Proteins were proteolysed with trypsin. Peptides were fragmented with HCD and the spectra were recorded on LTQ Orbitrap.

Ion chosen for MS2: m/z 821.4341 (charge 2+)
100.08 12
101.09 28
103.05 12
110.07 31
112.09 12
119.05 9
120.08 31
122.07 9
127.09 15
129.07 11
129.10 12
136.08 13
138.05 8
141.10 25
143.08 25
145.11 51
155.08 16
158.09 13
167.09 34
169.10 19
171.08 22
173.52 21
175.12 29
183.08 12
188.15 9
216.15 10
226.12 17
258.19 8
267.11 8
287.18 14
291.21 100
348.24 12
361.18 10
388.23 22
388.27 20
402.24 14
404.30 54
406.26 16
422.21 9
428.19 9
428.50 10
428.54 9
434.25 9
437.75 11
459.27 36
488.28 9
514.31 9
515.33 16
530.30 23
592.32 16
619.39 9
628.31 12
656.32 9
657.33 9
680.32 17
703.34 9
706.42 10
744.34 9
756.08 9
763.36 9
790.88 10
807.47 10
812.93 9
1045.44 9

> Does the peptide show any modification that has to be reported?
Yes. To be listed: an iTRAQ 4-plex tag on the N-terminus and an iTRAQ 4-plex tag on K12.

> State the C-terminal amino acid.
The residue is lysine (K).

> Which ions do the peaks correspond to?
291.21,y1
404.30,y2
619.39,y4
706.42,y5
807.47,y6
258.19,b1
592.32,b4
515.33,y3-NH3
703.34,b5-NH3
812.93,precursor-NH3++
136.08,Y immonium
145.11,cleaved tag

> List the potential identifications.
[iTRAQ4plex]-IYGNQDTSSQLK[iTRAQ4plex] (prob. 0.99)

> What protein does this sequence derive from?
Inter-alpha-trypsin inhibitor heavy chain H2 (ITIH2, P19823), residues 476 to 487.